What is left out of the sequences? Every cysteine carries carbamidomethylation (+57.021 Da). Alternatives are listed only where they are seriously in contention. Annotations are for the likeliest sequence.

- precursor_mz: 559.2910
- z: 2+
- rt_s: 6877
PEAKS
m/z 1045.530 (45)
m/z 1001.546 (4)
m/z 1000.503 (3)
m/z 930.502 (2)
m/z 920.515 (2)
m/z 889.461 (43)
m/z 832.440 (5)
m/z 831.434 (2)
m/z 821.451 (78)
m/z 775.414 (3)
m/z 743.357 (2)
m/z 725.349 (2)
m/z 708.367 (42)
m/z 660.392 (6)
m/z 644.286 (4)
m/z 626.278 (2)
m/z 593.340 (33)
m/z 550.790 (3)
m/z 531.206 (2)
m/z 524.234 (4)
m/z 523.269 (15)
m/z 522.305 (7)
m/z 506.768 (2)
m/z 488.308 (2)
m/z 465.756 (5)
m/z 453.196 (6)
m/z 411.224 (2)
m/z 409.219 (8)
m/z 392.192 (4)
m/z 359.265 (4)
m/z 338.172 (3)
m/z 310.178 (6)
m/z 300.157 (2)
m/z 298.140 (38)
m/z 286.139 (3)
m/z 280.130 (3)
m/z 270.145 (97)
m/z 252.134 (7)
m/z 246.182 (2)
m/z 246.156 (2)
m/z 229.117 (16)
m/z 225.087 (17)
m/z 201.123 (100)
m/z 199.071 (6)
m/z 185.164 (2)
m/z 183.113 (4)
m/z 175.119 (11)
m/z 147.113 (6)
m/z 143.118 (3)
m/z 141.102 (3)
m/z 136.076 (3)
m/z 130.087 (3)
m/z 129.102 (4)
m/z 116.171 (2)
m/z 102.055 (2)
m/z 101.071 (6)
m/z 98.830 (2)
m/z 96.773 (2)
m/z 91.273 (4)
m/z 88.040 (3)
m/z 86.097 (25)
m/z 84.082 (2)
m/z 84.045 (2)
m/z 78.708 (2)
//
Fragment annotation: immonium E-H2O (84.045), immonium K-NH3 (84.082), immonium L/I (86.097), a1 (88.040), immonium E (102.055), y1-H2O (129.102), y1-NH3 (130.087), y1 (147.113), a2 (201.123), b2 (229.117), y2 (246.182), b3 (286.139), y3 (359.265), y4 (488.308), y6 (660.392), y7 (775.414), y8 (832.440), y9 (889.461)
Leading candidate: DLGGDTAELVK (very high, 99%)
Molecular formula: C47H80N12O19
Theoretical neutral mass: 1116.5663 Da
Error: +1.1 ppm
Matched intensity: 31%
Bonds covered: 8 of 10

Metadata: Experimental condition: organism: Synechococcus; treatment: cyanophage infection. Proteolysis was carried out with trypsin. Instrument = Q Exactive; fragmentation = HCD.